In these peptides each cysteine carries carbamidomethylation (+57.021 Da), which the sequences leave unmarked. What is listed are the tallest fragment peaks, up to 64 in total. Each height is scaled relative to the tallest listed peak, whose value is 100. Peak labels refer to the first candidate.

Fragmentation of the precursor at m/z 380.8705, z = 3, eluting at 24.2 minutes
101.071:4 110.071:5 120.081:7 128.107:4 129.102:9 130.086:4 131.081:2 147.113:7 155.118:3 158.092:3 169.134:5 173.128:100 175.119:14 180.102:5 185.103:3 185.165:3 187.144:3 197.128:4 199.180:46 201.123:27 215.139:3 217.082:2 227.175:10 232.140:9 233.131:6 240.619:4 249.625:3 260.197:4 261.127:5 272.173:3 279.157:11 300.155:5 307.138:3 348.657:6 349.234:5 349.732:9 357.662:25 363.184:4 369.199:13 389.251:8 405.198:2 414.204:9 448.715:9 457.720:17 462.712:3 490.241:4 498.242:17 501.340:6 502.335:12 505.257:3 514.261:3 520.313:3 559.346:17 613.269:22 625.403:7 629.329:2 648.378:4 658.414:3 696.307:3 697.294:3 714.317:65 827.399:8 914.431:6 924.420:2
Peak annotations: 175.119 -> y1; 232.140 -> y2; 369.199 -> y3; 185.103 -> y3^2; 498.242 -> y4; 249.625 -> y4^2; 613.269 -> y5; 307.138 -> y5^2; 714.317 -> y6; 357.662 -> y6^2; 827.399 -> y7; 414.204 -> y7^2; 914.431 -> y8; 457.720 -> y8^2; 514.261 -> y9^2; 227.175 -> b2; 158.092 -> y1-17; 240.619 -> y4-18^2; 696.307 -> y6-18; 697.294 -> y6-17; 348.657 -> y6-18^2; 405.198 -> y7-18^2; 448.715 -> y8-18^2; 505.257 -> y9-18^2; 199.180 -> a2; 173.128 -> int. LS-28; 187.144 -> int. LT-28; 197.128 -> int. LT-18; 201.123 -> int. LS; 215.139 -> int. LT; 217.082 -> int. TD; 110.071 -> imm(H)
Best hit: LLSLTDEHGR
Confidence: high
Mods: none
Formula: C48H81N15O17
Mass error: -3.3 ppm
Backbone bonds with an ion: 9 of 9
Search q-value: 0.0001
From protein: ATP-binding protein (C0Q91_09180, A0A2A2UL50)
Protein's organism: Streptomyces albidoflavus
Measured neutral mass: 1139.590 Da
Order not fixed by the main ion series: none

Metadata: For digestion, trypsin was used. The measurements used Orbitrap Exploris 480 as the mass spectrometer and HCD for fragmentation.